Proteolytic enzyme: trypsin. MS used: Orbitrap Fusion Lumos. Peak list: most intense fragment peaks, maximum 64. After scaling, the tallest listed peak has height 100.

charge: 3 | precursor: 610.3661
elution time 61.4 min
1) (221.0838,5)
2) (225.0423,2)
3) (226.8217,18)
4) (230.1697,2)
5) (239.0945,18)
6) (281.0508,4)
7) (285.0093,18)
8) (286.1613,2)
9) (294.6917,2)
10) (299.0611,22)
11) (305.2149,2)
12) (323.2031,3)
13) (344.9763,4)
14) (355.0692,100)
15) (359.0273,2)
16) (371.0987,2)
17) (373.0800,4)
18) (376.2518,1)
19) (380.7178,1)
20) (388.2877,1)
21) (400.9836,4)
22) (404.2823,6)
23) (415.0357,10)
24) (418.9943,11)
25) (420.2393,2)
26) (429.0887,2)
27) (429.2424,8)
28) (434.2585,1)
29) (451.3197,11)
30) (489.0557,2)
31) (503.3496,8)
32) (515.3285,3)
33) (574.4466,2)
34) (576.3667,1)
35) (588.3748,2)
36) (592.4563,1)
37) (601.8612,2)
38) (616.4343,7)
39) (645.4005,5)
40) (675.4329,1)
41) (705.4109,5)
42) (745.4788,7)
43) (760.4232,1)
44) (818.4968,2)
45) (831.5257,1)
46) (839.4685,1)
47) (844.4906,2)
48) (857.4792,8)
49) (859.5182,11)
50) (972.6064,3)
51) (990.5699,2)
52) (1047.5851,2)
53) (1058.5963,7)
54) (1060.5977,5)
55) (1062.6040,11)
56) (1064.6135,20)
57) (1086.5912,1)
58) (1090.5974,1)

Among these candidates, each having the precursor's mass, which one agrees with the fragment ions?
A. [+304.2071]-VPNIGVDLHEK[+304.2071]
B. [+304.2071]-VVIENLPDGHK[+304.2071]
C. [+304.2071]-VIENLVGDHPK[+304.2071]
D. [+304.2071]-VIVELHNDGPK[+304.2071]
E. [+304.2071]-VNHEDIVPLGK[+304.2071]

Option B.

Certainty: 99%
Fragment ions:
451.3197 → y1+
859.5182 → b5+
429.2424 → y5++
503.3496 → b2+
857.4792 → y5+
745.4788 → b4+
616.4343 → b3+
404.2823 → b1+
645.4005 → y3+
323.2031 → y3++
972.6064 → b6+
294.6917 → y2++
305.2149 → tag ion
588.3748 → y2+
420.2393 → y5-H2O++
839.4685 → y5-H2O+
831.5257 → a5+
380.7178 → y4++
760.4232 → y4+